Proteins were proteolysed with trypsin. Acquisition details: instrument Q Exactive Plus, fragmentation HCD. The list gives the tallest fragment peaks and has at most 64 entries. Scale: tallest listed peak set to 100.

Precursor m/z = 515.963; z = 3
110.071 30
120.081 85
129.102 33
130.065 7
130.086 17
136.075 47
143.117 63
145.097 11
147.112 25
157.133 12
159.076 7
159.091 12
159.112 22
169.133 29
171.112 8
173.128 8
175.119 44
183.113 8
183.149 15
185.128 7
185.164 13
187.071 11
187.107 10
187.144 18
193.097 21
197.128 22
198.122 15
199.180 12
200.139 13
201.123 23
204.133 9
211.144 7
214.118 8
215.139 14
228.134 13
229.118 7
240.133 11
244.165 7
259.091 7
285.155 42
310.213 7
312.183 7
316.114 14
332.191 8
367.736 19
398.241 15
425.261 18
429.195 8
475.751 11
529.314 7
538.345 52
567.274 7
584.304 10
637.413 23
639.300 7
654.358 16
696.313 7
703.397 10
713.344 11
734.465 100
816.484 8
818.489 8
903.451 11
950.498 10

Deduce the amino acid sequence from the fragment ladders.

The precursor ion (m/z 515.963, charge 3+) has a neutral mass of 1544.867 Da.

y ions in order from the C-terminus, measured from water plus a proton (19.018):
y1 175.119: +156.101 = R
y3 425.261: +250.142 = a gap, perhaps H + L/I
y4 538.345: +113.084 = L/I
y5 637.413: +99.068 = V
y6 734.465: +97.052 = P
Subtracting the last y ion from MH+: 811.41 = an unassigned stretch

Reading from the N-terminal end, the b series starts at a proton (1.007):
b1 171.112: +170.105 = L/I with the terminal +57.02
b2 285.155: +114.043 = N
b3 398.241: +113.086 = L/I
b(n) 584.304: +186.063 = a gap, perhaps W, or A + D, or E + G
b(n) 713.344: +129.040 = E

From b 713.344, y 734.465 and the neutral mass: 99.07 = V

Combined: [Carbamidomethyl]-LNL[186.063 Da]EVPVL[250.142 Da]R. These steps give only the mass of each gap. Read L as L or I.

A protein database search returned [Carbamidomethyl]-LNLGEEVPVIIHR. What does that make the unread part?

186.063 Da is GE, whose residues add up to 186.064.
250.142 Da is IH, whose residues add up to 250.143.
Total: 1544.867 Da calculated, 1544.867 Da from the precursor.

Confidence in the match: very likely
Fragment assignments:
734.47  y6
143.12  a1
538.35  y4
175.12  y1
285.16  b2
110.07  immonium H
637.41  y5
367.74  y6 2+
425.26  y3
398.24  b3
316.11  int. GEE
713.34  b6
584.30  b5
171.11  b1
429.20  int. LGEE
696.31  b6-NH3
310.21  int. PVI
567.27  b5-NH3